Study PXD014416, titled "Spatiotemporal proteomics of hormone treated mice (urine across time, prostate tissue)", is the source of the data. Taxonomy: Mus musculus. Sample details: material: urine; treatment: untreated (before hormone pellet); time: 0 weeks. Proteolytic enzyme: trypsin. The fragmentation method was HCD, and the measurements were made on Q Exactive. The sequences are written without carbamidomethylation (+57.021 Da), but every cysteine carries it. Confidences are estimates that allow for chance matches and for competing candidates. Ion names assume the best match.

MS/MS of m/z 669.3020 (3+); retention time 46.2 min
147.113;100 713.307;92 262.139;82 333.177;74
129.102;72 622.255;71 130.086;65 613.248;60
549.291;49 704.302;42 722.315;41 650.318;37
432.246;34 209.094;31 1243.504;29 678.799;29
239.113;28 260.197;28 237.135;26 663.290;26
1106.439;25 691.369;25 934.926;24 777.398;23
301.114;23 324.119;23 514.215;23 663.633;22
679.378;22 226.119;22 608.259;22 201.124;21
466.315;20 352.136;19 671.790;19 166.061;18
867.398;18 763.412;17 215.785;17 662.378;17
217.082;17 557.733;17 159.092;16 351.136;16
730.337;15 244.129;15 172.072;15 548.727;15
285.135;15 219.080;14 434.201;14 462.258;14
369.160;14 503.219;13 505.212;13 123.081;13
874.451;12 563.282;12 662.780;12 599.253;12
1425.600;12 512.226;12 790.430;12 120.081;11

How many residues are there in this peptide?
Residue count: 17.

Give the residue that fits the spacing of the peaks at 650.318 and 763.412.
Gap 113.094: leucine or isoleucine (L/I), residue mass 113.084.

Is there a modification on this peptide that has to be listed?
Negative.

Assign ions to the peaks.
147.113: y1 +K | 262.139: y2 +D | 333.177: y3 +A | 432.246: y4 +V | 563.282: y5 +M | 650.318: y6 +S | 763.412: y7 +L | 934.926: y16²⁺ | 239.113: b2 +HT | 867.398: b7 | 434.201: b7²⁺ | 514.215: b8²⁺ +C | 557.733: b9²⁺ +S | 1243.504: b10 +E | 622.255: b10²⁺ | 678.799: b11²⁺ +L | 722.315: b12²⁺ +S | 129.102: y1-H2O | 130.086: y1-NH3 | 244.129: y2-H2O | 505.212: b8-H2O²⁺ | 548.727: b9-H2O²⁺ | 613.248: b10-H2O²⁺ | 1425.600: b12-H2O | 713.307: b12-H2O²⁺ | 663.633: p-NH3³⁺ | 201.124: internal TV | 217.082: internal SE | 219.080: internal SM

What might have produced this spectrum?
HTVRDEECSELSMVADK 0.99

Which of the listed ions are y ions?
y1, y2, y3, y4, y5, y6, y7 and y16.